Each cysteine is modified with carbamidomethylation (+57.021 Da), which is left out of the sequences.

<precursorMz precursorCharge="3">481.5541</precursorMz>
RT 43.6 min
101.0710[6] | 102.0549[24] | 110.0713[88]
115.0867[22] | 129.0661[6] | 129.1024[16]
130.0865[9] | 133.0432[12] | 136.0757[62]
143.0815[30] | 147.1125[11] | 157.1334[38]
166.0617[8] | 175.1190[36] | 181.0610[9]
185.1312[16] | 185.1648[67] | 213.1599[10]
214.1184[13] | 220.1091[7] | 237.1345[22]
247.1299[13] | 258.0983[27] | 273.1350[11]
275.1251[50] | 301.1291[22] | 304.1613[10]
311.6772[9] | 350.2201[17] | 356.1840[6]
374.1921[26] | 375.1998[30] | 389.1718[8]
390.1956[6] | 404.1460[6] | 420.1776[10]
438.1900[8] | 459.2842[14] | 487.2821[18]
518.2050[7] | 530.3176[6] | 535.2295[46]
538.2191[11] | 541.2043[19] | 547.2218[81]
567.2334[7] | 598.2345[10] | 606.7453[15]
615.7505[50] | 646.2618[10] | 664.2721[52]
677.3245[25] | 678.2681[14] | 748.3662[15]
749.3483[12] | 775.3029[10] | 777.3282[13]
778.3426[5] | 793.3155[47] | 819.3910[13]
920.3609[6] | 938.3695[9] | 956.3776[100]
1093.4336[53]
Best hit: LVHHYEECAER (prob. 0.99)
Mods: only the fixed ones; Formula: C61H91N19O20S; Calculated monoisotopic mass: 1441.6408 Da; Precursor mass error: -0.3 ppm; Protein: Cytochrome b-c1 complex subunit 6, mitochondrial (QCR6, P00127); Position in protein: 94-104; Organism: Saccharomyces cerevisiae; Residues whose order the peaks leave open: L1-V2
Ion assignments:
| m/z | ion |
|---|---|
| 956.3776 | y(7) |
| 110.0713 | imm H |
| 547.2218 | y(8)++ |
| 185.1648 | a(2) |
| 136.0757 | imm Y |
| 1093.4336 | y(8) |
| 664.2721 | y(5) |
| 275.1251 | int. HH |
| 615.7505 | y(9)++ |
| 793.3155 | y(6) |
| 535.2295 | y(4) |
| 175.1190 | y(1) |
| 375.1998 | y(3) |
| 374.1921 | int. VHH |
| 102.0549 | imm E |
| 237.1345 | int. VH |
| 301.1291 | int. HY |
| 487.2821 | b(4) |
| 350.2201 | b(3) |
| 606.7453 | y(9)-H2O++ |
| 459.2842 | a(4) |
| 247.1299 | int. HH-CO |
| 133.0432 | imm C(cam) |
| 273.1350 | int. HY-CO |
| 538.2191 | y(8)-H2O++ |
| 304.1613 | y(2) |
| 213.1599 | b(2) |
| 775.3029 | y(6)-H2O |
| 646.2618 | y(5)-H2O |
| 938.3695 | y(7)-H2O |
| 438.1900 | int. HHY |
| 518.2050 | y(4)-NH3 |
| 567.2334 | int. HHYE |
| 390.1956 | b(6)++ |

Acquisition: Organism: Saccharomyces cerevisiae. Recorded for this sample: material: mitochondria. Proteins were digested with trypsin. Spectra from Orbitrap Exploris 480.